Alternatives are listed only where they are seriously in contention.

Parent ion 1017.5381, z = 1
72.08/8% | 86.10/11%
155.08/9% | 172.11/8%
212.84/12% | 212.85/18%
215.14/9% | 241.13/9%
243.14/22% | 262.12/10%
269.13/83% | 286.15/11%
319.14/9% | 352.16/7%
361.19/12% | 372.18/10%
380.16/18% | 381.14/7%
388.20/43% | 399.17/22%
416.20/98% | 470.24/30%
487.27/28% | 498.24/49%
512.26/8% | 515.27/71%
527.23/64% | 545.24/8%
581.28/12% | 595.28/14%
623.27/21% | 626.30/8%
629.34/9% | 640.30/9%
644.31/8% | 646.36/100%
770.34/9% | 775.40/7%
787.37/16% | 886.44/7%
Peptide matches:
- LEEPGNFVL, probability 0.99
Modified residues: none; Molecular formula: C47H72N10O15; Precursor error: +12.7 ppm; Explained intensity: 56%; Bonds covered: 5 of 8; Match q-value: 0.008; Organism: Homo sapiens; Observed mass: 1016.531 Da; Residues the ladder does not order: L1-E2, P4-N6
Explained peaks:
ion	m/z
V immonium	72.08
L/I immonium	86.10
a2	215.14
b2	243.14
internal-PGN	269.13
internal-GNF	319.14
internal-NFV	361.19
b3	372.18
internal-PGNF	416.20
internal-PGNFV	515.27
b6-17	623.27
y6-17	629.34
b6	640.30
y6	646.36
b7-17	770.34
y7	775.40
b7	787.37
b8	886.44

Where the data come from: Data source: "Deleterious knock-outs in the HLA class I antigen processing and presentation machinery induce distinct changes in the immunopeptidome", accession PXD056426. Species: Homo sapiens. Recorded for this sample: strain: HAP1; material: cultured cells; extract: HLA class I immunopeptides (W6/32 immunoprecipitation). There was no protease digestion in this experiment. Fragmentation was carried out by HCD, with Q Exactive HF as the instrument.